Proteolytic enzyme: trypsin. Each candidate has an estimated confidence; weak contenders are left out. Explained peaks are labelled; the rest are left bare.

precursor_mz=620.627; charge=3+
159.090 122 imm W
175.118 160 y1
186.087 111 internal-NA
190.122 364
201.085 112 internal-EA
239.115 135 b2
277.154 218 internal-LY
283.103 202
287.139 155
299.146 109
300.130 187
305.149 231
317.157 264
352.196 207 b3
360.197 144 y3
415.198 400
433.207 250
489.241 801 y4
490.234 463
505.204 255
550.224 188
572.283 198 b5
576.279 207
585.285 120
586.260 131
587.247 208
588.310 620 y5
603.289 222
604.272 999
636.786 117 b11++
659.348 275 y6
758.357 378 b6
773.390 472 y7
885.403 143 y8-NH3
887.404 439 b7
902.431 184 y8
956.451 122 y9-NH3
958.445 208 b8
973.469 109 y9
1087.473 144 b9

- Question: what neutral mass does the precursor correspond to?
  The neutral mass is 1858.859 Da, from (m/z − 1.00728) × 3.

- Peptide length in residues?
  The peptide has 16 residues.

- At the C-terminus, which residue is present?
  It is arginine (R).

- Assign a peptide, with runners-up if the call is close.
  THLYGWEAENAVENAR
Confidence in the match: very high, 99%
Other candidates: none